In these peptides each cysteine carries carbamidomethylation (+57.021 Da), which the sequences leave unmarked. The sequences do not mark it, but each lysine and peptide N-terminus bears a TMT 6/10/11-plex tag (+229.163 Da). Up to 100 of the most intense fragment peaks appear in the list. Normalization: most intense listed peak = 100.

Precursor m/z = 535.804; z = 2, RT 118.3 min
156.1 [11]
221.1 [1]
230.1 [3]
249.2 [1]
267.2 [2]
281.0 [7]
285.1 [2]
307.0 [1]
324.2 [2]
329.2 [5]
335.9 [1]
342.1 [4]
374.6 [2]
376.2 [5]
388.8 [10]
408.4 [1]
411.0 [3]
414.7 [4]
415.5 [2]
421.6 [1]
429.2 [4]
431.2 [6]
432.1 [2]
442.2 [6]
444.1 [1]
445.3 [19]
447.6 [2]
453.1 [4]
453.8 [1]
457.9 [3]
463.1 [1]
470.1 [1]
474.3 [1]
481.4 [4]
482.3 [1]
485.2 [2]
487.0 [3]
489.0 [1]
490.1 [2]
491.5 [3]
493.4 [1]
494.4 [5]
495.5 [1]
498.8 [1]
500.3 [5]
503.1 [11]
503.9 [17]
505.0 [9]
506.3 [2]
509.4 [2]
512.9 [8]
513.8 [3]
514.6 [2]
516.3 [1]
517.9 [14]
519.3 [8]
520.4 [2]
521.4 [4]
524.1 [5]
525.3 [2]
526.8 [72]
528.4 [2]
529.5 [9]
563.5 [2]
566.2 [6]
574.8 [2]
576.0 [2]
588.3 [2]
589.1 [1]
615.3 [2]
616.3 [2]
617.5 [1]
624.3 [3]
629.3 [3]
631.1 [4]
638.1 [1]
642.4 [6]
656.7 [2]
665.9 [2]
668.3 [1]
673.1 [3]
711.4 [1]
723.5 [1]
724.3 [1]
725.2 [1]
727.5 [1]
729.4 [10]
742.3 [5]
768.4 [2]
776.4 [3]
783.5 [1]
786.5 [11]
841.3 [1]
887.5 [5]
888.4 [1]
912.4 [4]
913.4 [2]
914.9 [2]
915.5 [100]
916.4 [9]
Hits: {"VISLSGEH": "secure, 99%"}
PTMs: only the fixed ones | Monoisotopic mass: 1069.5971 Da | Precursor neutral mass: 1069.593 Da | Stretches of unproven order: none
Peak labels:
- 156.1: y(1)
- 342.1: y(3)
- 429.2: y(4)
- 629.3: y(6)
- 742.3: y(7)
- 329.2: b(1)
- 442.2: b(2)
- 529.5: b(3)
- 642.4: b(4)
- 729.4: b(5)
- 786.5: b(6)
- 915.5: b(7)
- 267.2: y(2)-H2O
- 624.3: b(4)-H2O
- 887.5: a(7)
- 526.8: parent-H2O 2+
- 916.4: b(7) isotope

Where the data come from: Taxon: Rattus norvegicus. The sample: strain: Han Wistar (RjHan:WI); time: 12 weeks on diet; diet: CDAA and CSAA animals mixed in one TMT plex. Digestion was done with trypsin. Fragmentation: CID; instrument: Orbitrap Fusion Lumos. Fragments were measured at unit resolution, so match them within 0.5 m/z.